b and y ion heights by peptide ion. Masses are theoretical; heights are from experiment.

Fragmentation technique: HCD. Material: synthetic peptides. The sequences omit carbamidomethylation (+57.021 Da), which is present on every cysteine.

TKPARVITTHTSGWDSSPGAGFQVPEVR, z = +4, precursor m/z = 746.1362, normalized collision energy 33
(175.119, 0.16) y1+
(230.150, 0.11) b2+
(250.645, 0.15) y4++
(274.187, 0.27) y2+
(500.283, 1.00) y4+
(551.290, 0.04) b15+++
(578.809, 0.29) y11++
(580.301, 0.04) b16+++
(599.351, 0.47) y5+
(603.851, 0.09) b11++
(622.325, 0.03) y12++
(675.878, 0.06) b13++
(684.348, 0.04) b20+++
(703.355, 0.04) b21+++
(727.410, 0.47) y6+
(768.918, 0.05) b14++
(826.431, 0.22) b15++
(869.947, 0.18) b16++
(874.478, 0.14) y7+
(913.463, 0.30) b17++
(931.500, 0.35) y8+
(990.500, 0.12) b19++
(1002.537, 0.09) y9+
(1026.019, 0.12) b20++
(1054.530, 0.26) b21++
(1059.558, 0.13) y10+
(1156.611, 0.13) y11+

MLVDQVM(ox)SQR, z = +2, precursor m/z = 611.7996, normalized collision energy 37
(175.119, 0.26) y1+
(245.132, 1.00) b2+
(303.178, 0.06) y2+
(344.200, 0.08) b3+
(390.210, 0.24) y3+
(459.227, 0.05) b4+
(537.245, 0.25) y4+
(636.313, 0.25) y5+
(764.372, 0.24) y6+
(879.399, 0.53) y7+
(978.467, 0.37) y8+
(1091.551, 0.04) y9+

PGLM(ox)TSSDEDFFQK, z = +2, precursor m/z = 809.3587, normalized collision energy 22
(147.113, 0.15) y1+
(155.081, 0.08) b2+
(268.166, 0.18) b3+
(275.171, 0.38) y2+
(415.201, 0.60) b4+
(422.240, 0.38) y3+
(516.249, 0.11) b5+
(569.308, 0.71) y4+
(732.322, 0.19) y12++
(760.832, 0.11) y13++
(805.340, 0.65) b8+
(813.378, 0.52) y6+
(1015.437, 0.19) y8+
(1049.409, 1.00) b10+
(1102.469, 0.51) y9+
(1196.478, 0.42) b11+
(1203.516, 0.52) y10+
(1343.546, 0.14) b12+
(1350.552, 0.15) y11+

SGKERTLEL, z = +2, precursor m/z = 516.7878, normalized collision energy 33
(132.102, 0.41) y1+
(145.061, 0.16) b2+
(261.145, 0.09) y2+
(273.156, 0.05) b3+
(279.653, 0.03) b5++
(330.177, 0.12) b6++
(374.229, 0.02) y3+
(386.719, 0.33) b7++
(402.198, 0.10) b4+
(444.761, 0.40) y7++
(451.241, 1.00) b8++
(473.272, 0.33) y8++
(475.276, 0.01) y4+
(558.299, 0.12) b5+
(631.377, 0.31) y5+
(659.347, 0.17) b6+
(760.420, 0.93) y6+
(772.431, 0.51) b7+
(888.515, 0.17) y7+
(901.474, 0.57) b8+
(945.536, 0.07) y8+